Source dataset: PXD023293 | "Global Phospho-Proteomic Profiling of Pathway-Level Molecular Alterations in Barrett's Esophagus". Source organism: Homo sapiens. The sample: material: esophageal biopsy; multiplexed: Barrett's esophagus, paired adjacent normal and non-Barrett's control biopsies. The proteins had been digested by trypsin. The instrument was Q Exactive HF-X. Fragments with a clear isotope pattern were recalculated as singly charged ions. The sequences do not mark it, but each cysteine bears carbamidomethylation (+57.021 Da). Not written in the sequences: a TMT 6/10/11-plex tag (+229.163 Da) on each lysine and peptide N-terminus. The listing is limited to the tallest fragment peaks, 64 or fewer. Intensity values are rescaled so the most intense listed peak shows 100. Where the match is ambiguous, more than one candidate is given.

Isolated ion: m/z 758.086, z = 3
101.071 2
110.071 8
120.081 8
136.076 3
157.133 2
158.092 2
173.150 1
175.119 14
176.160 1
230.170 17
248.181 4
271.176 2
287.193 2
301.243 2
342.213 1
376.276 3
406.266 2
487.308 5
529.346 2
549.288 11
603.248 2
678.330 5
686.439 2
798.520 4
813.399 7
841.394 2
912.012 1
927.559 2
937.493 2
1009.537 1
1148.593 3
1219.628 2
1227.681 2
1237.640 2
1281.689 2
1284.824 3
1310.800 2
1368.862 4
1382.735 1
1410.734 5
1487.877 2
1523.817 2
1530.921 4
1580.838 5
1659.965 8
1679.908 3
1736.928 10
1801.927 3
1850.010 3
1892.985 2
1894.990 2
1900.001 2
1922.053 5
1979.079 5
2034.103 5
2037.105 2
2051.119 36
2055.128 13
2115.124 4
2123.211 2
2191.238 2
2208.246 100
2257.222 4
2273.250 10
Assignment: GFDEYM(ox)KELGVGIALR 99%
Modifications: oxidation on M6 | Chemical formula: C97[13C]8H168N22[15N]2O29S | Calculated mass: 2271.2339 Da | Share of listed intensity explained: 36% | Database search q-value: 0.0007 | Residues whose order the peaks leave open: F2-D3, L9-V11, G12-L15
Peaks accounted for:
101.071 2 unassigned
110.071 8 unassigned
120.081 8 immonium F
136.076 3 immonium Y
157.133 2 unassigned
158.092 2 y1-17
173.150 1 unassigned
175.119 14 y1
176.160 1 unassigned
230.170 17 tag ion
248.181 4 unassigned
271.176 2 y2-17
287.193 2 b1
301.243 2 unassigned
342.213 1 y3-17
376.276 3 unassigned
406.266 2 a2
487.308 5 unassigned
529.346 2 y5
549.288 11 b3
603.248 2 unassigned
678.330 5 b4
686.439 2 unassigned
798.520 4 y8
813.399 7 a5
841.394 2 b5
912.012 1 unassigned
927.559 2 y9
937.493 2 unassigned
1009.537 1 unassigned
1148.593 3 unassigned
1219.628 2 unassigned
1227.681 2 unassigned
1237.640 2 unassigned
1281.689 2 b7-64
1284.824 3 y10
1310.800 2 unassigned
1368.862 4 unassigned
1382.735 1 unassigned
1410.734 5 b8-64
1487.877 2 unassigned
1523.817 2 b9-64
1530.921 4 y12-64
1580.838 5 b10-64
1659.965 8 y13-64
1679.908 3 b11-64
1736.928 10 b12-64
1801.927 3 unassigned
1850.010 3 b13-64
1892.985 2 unassigned
1894.990 2 unassigned
1900.001 2 unassigned
1922.053 5 y15-64
1979.079 5 unassigned
2034.103 5 unassigned
2037.105 2 unassigned
2051.119 36 unassigned
2055.128 13 unassigned
2115.124 4 unassigned
2123.211 2 unassigned
2191.238 2 unassigned
2208.246 100 unassigned
2257.222 4 unassigned
2273.250 10 unassigned